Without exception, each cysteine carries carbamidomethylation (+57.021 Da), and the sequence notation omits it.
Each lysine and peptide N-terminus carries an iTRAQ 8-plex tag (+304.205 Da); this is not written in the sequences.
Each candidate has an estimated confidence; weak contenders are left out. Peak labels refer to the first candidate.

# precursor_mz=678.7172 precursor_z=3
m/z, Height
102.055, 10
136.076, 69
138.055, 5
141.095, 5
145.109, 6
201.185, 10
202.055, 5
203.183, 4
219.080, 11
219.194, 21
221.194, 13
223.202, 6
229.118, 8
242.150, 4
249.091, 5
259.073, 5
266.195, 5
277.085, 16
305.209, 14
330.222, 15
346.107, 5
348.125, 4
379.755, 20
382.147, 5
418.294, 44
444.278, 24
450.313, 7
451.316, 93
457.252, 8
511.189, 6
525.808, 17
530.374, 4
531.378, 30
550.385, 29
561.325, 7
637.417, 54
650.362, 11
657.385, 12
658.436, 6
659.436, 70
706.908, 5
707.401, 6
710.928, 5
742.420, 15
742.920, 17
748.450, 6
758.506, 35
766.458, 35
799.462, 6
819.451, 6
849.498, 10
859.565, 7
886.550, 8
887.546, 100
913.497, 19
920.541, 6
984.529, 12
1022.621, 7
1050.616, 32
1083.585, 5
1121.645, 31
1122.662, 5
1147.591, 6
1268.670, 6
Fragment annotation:
887.546 b5
451.316 y1
659.436 b3
136.076 imm Y
637.417 y3
418.294 b1
758.506 b4
766.458 y4
1050.616 b6
1121.645 b7
531.378 b2
550.385 y2
913.497 y5
277.085 internal-M(ox)E
305.209 intact tag
657.385 parent-CH4SO(3+)
984.529 y6
219.080 internal-AM(ox)
102.055 imm E
849.498 y5-CH4SO
457.252 y5(2+)
229.118 internal-VE
1022.621 a6
748.450 y4-H2O
1147.591 y7
1268.670 b8
259.073 internal-M(ox)E-H2O
249.091 internal-M(ox)E-CO
242.150 internal-LQ
Interpretation: LLQVEYAM(ox)ESVK, 0.99
Modifications: oxidation on M8 | Molecular formula: C77[13C]14H152N20[15N]2O27S | Explained intensity: 72% | Bonds covered: 11 of 11 | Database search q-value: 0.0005 | Measured neutral mass: 2033.130 Da | Order taken from the database: none

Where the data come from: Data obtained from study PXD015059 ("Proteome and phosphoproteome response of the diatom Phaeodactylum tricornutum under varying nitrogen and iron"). This sample is of Phaeodactylum tricornutum origin. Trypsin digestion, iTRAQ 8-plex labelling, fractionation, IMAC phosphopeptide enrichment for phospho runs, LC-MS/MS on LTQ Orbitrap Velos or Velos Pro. Experimental condition: material: cells. The peptides result from digestion with trypsin. Recorded on LTQ Orbitrap Velos.